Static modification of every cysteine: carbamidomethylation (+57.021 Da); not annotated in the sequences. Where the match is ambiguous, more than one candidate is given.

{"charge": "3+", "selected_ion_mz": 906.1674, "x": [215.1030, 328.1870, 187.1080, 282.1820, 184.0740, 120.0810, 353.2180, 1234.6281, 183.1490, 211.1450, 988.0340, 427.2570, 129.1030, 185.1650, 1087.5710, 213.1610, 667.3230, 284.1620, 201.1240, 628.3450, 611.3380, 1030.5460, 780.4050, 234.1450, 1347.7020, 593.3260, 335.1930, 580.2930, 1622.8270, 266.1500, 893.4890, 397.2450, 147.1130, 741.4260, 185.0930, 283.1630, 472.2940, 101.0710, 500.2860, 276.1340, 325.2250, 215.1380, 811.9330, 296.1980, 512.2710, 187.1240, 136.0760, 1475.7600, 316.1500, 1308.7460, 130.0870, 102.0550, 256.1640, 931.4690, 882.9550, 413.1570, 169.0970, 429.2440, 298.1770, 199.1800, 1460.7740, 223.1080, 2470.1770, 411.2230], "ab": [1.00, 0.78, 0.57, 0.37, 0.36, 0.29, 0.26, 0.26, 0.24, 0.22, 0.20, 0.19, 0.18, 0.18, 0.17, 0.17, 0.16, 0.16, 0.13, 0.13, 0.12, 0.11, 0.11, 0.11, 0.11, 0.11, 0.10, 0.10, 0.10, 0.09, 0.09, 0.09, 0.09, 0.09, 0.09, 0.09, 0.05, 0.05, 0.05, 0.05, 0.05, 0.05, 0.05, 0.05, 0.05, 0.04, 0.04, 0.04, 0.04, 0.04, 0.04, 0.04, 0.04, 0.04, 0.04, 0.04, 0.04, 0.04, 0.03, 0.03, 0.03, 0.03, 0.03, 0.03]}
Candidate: DVIVTTLPLAAFQIFGHLLSSSATSK
Certainty: 99%
PTMs: none | Elemental formula: C125H202N30O37 | Monoisotopic mass: 2715.4847 Da | Precursor error: -1.6 ppm | Matched intensity: 79% | Protein match: ER to Golgi transporter (NCU05453, Q1K8R1) | Taxon: Neurospora crassa | Observed mass: 2715.480 Da | Residues the ladder does not order: D1-V2, T5-L7, P8-L9, S21-A23
Fragment assignments:
101.0710	Q immonium
120.0810	F immonium
129.1030	y1-H2O+
130.0870	y1-NH3+
147.1130	y1+
183.1490	int(LP-CO)
185.1650	int(VI-CO)
187.1080	a2+
201.1240	int(VT)
211.1450	int(LP)
213.1610	int(VI)
215.1030	b2+
215.1380	int(TL)
234.1450	y2+
256.1640	int(LAA)
276.1340	int(FQ)
282.1820	int(PLA)
328.1870	b3+
335.1930	y3+
353.2180	int(PLAA)
427.2570	b4+
500.2860	int(PLAAF)
580.2930	y6+
611.3380	b6-H2O+
628.3450	int(PLAAFQ)
667.3230	y7+
780.4050	y8+
811.9330	y15++
882.9550	y17++
893.4890	y9+
988.0340	y19++
1030.5460	y10+
1087.5710	y11+
1234.6281	y12+
1347.7020	y13+
1475.7600	y14+
1622.8270	y15+

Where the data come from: The sample derives from Neurospora crassa. Recorded for this sample: strain: FGSC 2489; genotype: wild type; medium: Vogel's salts, pre-grown on 2% sucrose; treatment: D-galacturonic acid + L-rhamnose; dose: 1 mM each; time: 2 minute. Protein cleavage by trypsin. Tandem mass spectra were obtained on Q Exactive.